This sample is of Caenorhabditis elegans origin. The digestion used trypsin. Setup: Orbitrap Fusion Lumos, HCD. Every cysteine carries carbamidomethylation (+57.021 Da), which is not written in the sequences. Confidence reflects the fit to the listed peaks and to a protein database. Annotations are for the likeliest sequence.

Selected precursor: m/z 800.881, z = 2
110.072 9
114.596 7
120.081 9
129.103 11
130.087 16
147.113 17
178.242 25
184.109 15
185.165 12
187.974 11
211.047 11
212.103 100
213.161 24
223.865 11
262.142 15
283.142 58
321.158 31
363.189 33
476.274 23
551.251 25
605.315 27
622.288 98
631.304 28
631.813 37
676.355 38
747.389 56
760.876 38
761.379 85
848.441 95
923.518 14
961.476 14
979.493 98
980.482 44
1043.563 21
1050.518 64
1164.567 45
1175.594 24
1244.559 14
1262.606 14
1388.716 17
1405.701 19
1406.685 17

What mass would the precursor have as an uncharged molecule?
It comes to 1599.747 Da, via (m/z − 1.00728) × 2.

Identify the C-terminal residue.
K (lysine).

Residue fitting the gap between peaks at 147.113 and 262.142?
Observed 115.029, residue mass 115.027, matched to aspartate (D).

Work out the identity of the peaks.
| m/z | ion |
|---|---|
| 212.103 | internal-PN |
| 979.493 | y9 |
| 622.288 | b6 |
| 848.441 | y8 |
| 1050.518 | y10 |
| 283.142 | internal-PNA |
| 747.389 | y7 |
| 1164.567 | y11 |
| 676.355 | y6 |
| 363.189 | y3 |
| 631.304 | y12++ |
| 605.315 | y5 |
| 551.251 | b5 |
| 476.274 | y4 |
| 147.113 | y1 |
| 130.087 | y1-NH3 |
| 262.142 | y2 |
| 184.109 | internal-PN-CO |
| 961.476 | y9-H2O |
| 129.103 | y1-H2O |

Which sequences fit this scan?
(pyro)-QDLPNAMTAAELTDK
Probability correct: 99%

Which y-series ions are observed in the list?
y1, y2, y3, y4, y5, y6, y7, y8, y9, y10, y11 and y12.

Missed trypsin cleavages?
Zero missed sites.